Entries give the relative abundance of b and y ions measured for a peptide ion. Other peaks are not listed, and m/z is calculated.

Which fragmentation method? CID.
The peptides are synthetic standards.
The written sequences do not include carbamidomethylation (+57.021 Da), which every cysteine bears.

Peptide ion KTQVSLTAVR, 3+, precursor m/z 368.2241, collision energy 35
173.12	7	y3^2+
175.12	4	y1
223.64	48	y4^2+
229.14	7	b4^2+
230.15	15	b2
272.66	63	b5^2+
274.19	37	y2
280.18	30	y5^2+
323.70	11	y6^2+
329.20	44	b6^2+
345.22	56	y3
358.21	19	b3
379.72	67	b7^2+
415.24	26	b8^2+
446.27	100	y4
457.28	37	b4
487.79	4	y9^2+
544.31	26	b5
559.36	33	y5
646.39	4	y6
657.39	26	b6

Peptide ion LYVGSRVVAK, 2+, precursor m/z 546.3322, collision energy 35
218.15	16	y2
277.15	50	b2
317.22	5	y3
358.72	4	y7^2+
376.22	5	b3
388.23	3	b7^2+
408.26	74	y8^2+
416.29	4	y4
433.24	2	b4
437.76	1	b8^2+
489.79	56	y9^2+
572.39	4	y5
659.42	8	y6
676.38	5	b6
716.44	80	y7
775.45	10	b7
815.51	100	y8
874.51	43	b8
945.55	42	b9
978.57	5	y9

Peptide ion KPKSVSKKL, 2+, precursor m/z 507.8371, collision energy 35
226.15	17	b2
260.20	21	y2
270.68	1	b5^2+
354.25	3	b3
378.24	7	b7^2+
388.29	2	y3
395.26	2	y7^2+
441.28	4	b4
442.29	100	b8^2+
443.79	19	y8^2+
475.32	4	y4
540.35	2	b5
574.39	2	y5
627.38	8	b6
661.42	8	y6
755.48	48	b7
789.52	18	y7
886.57	15	y8

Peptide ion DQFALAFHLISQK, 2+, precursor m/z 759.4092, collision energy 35
244.09	18	b2
275.17	2	y2
362.20	40	y3
363.22	8	y6^2+
391.16	26	b3
436.75	1	y7^2+
462.20	23	b4
465.73	1	b8^2+
472.27	3	y8^2+
475.29	16	y4
522.27	2	b9^2+
528.81	2	y9^2+
564.33	11	y10^2+
575.28	14	b5
578.81	2	b10^2+
588.37	23	y5
622.33	2	b11^2+
637.87	57	y11^2+
646.32	16	b6
686.36	11	b12^2+
701.90	46	y12^2+
725.43	49	y6
793.39	10	b7
872.50	69	y7
930.45	18	b8
943.54	100	y8
1043.53	27	b9
1056.62	57	y9
1127.66	33	y10
1156.61	73	b10
1243.65	8	b11
1274.73	16	y11
1371.71	10	b12

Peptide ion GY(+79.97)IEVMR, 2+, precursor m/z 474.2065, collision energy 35
175.12	37	y1
301.06	84	b2
306.16	64	y2
324.18	4	y5^2+
405.23	58	y3
414.14	56	b3
445.70	89	y6^2+
534.27	76	y4
543.19	38	b4
642.25	36	b5
647.35	100	y5
773.29	22	b6

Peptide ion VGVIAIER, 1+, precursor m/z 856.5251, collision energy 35
256.17	9	b3
304.16	9	y2
369.25	23	b4
417.25	13	y3
440.29	100	b5
488.28	29	y4
553.37	34	b6
601.37	20	y5
682.41	18	b7
700.44	20	y6
757.46	8	y7

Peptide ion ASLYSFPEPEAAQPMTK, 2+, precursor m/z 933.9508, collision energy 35
435.22	1	b4
476.25	19	y4
486.74	2	y9^2+
522.26	2	b5
599.79	3	y11^2+
604.31	2	y5
669.32	14	b6
673.33	4	y12^2+
675.35	3	y6
716.84	2	y13^2+
746.39	4	y7
798.37	5	y14^2+
854.92	3	y15^2+
895.42	8	b8
898.43	3	y16^2+
972.48	18	y9
1101.52	3	y10
1121.52	1	b10
1192.55	5	b11
1198.58	100	y11
1263.59	3	b12
1345.65	12	y12
1391.65	17	b13
1432.68	9	y13
1619.74	1	b15
1720.79	2	b16

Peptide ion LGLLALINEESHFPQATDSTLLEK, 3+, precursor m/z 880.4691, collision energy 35
276.16	1	y2
284.20	4	b3
389.24	4	y3
397.28	6	b4
468.32	21	b5
502.32	4	y4
553.29	8	y10^2+
581.40	32	b6
601.82	45	y11^2+
603.37	5	y5
645.86	14	b12^2+
675.35	10	y12^2+
690.40	13	y6
694.49	20	b7
719.39	7	b13^2+
743.88	7	y13^2+
767.92	4	b14^2+
787.40	14	y14^2+
805.43	21	y7
808.53	3	b8
831.95	32	b15^2+
851.92	10	y15^2+
867.46	31	b16^2+
906.48	35	y8
916.44	14	y16^2+
917.99	7	b17^2+
937.57	5	b9
973.46	82	y17^2+
975.50	6	b18^2+
977.51	29	y9
1019.02	2	b19^2+
1030.00	100	y18^2+
1066.61	7	b10
1069.54	4	b20^2+
1086.54	85	y19^2+
1105.57	12	y10
1122.06	83	y20^2+
1126.08	8	b21^2+
1153.65	5	b11
1178.61	31	y21^2+
1182.63	9	b22^2+
1202.63	34	y11
1235.15	2	y22^2+
1247.15	6	b23^2+
1263.66	4	y23^2+
1290.71	6	b12
1349.69	3	y12
1437.77	24	b13